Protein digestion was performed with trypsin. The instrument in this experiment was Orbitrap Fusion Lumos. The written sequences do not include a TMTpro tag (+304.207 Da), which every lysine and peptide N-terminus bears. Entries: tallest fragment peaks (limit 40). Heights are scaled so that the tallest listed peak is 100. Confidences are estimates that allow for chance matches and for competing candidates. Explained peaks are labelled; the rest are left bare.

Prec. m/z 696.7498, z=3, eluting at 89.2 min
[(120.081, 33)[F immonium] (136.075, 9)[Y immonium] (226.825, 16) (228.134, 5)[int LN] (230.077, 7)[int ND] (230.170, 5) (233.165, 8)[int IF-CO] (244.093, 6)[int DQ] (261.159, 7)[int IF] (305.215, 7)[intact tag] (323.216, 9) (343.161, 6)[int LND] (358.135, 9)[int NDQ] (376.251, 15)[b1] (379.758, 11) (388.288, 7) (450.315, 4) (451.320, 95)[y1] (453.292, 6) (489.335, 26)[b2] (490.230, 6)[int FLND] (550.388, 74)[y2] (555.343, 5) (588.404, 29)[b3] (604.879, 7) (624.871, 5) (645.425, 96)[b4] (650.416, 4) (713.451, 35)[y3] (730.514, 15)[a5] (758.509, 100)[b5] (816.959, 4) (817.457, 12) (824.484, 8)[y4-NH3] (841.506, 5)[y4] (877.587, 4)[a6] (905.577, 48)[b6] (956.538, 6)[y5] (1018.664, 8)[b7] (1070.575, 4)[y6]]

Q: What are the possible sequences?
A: ALVGIFLNDQYVK
Reliability: 99%

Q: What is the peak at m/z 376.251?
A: For m/z 376.251, the assignment is b1: the first residue (A), charge 1+.

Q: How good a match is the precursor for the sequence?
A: Computed m/z 696.7498, giving 0.0 ppm error.

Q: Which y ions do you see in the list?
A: y1, y2, y3, y4, y5 and y6.